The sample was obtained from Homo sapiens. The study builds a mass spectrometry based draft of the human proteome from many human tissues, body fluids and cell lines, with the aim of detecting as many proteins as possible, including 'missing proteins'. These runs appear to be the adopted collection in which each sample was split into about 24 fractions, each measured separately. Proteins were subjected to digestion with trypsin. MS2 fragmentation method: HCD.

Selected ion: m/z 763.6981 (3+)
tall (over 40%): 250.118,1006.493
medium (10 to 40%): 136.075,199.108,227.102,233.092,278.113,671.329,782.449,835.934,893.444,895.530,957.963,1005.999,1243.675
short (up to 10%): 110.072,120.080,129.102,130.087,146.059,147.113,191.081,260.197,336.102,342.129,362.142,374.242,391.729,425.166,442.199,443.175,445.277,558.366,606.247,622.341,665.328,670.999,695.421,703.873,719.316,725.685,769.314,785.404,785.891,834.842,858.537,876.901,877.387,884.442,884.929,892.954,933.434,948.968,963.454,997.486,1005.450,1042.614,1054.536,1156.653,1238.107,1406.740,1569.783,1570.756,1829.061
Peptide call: NYPEN[+0.9840]TYYSNFISHLANIK
Assignment confidence: confident
Mods: deamidation on N5 | Calculated mass: 2288.0750 Da | Mass error: -1.1 ppm | Matched intensity: 81% | Precursor neutral mass: 2288.072 Da | Order not shown by the fragments: none
Matched peaks:
- 250.118: a2
- 1006.493: y17++
- 136.075: Y immonium
- 671.329: y17+++
- 893.444: y15++
- 782.449: y7
- 278.113: b2
- 1243.675: y11
- 227.102: internal PE
- 957.963: y16++
- 895.530: y8
- 835.934: y14++
- 199.108: internal PE-CO
- 120.080: F immonium
- 785.404: y13++
- 445.277: y4
- 695.421: y6
- 1406.740: y12
- 443.175: internal PEN[+0.9840]T
- 997.486: y17-H2O++
- 703.873: y12++
- 725.685: y18+++
- 1156.653: y10
- 129.102: y1-H2O
- 558.366: y5
- 374.242: y3
- 260.197: y2
- 342.129: internal PEN[+0.9840]
- 948.968: y16-H2O++
- 1042.614: y9
- 147.113: y1
- 1569.783: y13
- 884.442: y15-H2O++
- 622.341: y11++
- 884.929: y15-NH3++
- 130.087: y1-NH3
- 110.072: H immonium
- 391.729: y7++